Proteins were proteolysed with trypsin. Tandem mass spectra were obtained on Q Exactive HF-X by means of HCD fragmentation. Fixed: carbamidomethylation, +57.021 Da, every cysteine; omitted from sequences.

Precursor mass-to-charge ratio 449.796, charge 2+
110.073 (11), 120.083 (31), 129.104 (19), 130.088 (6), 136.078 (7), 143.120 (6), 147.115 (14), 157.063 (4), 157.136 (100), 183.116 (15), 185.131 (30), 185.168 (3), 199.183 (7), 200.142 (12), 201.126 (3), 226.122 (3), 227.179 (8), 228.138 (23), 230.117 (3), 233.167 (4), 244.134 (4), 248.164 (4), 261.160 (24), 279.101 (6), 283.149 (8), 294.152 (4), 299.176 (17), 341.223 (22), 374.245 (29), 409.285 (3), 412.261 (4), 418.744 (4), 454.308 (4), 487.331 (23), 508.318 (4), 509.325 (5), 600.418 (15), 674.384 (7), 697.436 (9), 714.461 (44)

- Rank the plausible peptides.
  1. ALNLILNK (99%)

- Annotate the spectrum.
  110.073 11 ?
120.083 31 ?
129.104 19 y(1)-H2O
130.088 6 y(1)-NH3
136.078 7 ?
143.120 6 ?
147.115 14 y(1)
157.063 4 ?
157.136 100 a(2)
183.116 15 ?
185.131 30 b(2)
185.168 3 ?
199.183 7 internal LI-CO
200.142 12 internal LN-CO
201.126 3 ?
226.122 3 ?
227.179 8 internal LI
228.138 23 internal LN
230.117 3 ?
233.167 4 ?
244.134 4 y(2)-NH3
248.164 4 ?
261.160 24 y(2)
279.101 6 ?
283.149 8 ?
294.152 4 ?
299.176 17 b(3)
341.223 22 internal LNL
374.245 29 y(3)
409.285 3 ?
412.261 4 b(4)
418.744 4 ?
454.308 4 internal LNLI
487.331 23 y(4)
508.318 4 b(5)-NH3
509.325 5 ?
600.418 15 y(5)
674.384 7 ?
697.436 9 y(6)-NH3
714.461 44 y(6)

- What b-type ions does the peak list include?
  b2, b3 and b4.

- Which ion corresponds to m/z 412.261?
  It is b(4) at m/z 412.261: the first 4 residues (ALNL), charge 1+.